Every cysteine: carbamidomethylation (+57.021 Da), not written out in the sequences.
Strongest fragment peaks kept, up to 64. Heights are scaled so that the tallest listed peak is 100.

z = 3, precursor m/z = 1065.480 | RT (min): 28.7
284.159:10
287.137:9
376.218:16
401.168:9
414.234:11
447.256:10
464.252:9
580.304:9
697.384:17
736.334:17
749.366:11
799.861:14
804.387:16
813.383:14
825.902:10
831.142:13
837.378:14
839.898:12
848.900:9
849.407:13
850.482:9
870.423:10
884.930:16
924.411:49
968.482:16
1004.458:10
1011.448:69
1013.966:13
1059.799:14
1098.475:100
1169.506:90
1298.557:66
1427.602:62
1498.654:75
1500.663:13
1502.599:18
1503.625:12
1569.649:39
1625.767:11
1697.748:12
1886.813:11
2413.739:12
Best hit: VPSPTSKPSSPDETSQAAEEASSSTCEATQK, secure
Mods: only the fixed ones; Molecular formula: C128H208N36O57S; Theoretical neutral mass: 3193.4205 Da; Bonds covered: 15 of 30; Organism: Toxoplasma gondii; Precursor neutral mass: 3193.418 Da
What each peak is:
| m/z | ion |
|---|---|
| 376.218 | y3 |
| 447.256 | y4 |
| 736.334 | y6 |
| 837.378 | y7 |
| 924.411 | y8 |
| 1011.448 | y9 |
| 1098.475 | y10 |
| 1169.506 | y11 |
| 1298.557 | y12 |
| 1427.602 | y13 |
| 1498.654 | y14 |
| 1569.649 | y15 |
| 1697.748 | y16 |
| 284.159 | b3 |
| 697.384 | b7 |
| 749.366 | b15++ |
| 1625.767 | b16 |
| 813.383 | b16++ |
| 848.900 | b17++ |
| 464.252 | b5-H2O |
| 804.387 | b16-H2O++ |
| 839.898 | b17-H2O++ |
| 1004.458 | b20-H2O++ |
| 1059.799 | precursor-NH3+++ |
| 287.137 | int SQA |
| 401.168 | int AAEE |
| 414.234 | int PTSK |
| 849.407 | b17++ 13C |

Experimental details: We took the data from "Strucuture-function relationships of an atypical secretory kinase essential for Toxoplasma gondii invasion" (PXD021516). Sample: Toxoplasma gondii GT1. Proteolysis: trypsin. Instrument | Q Exactive Plus.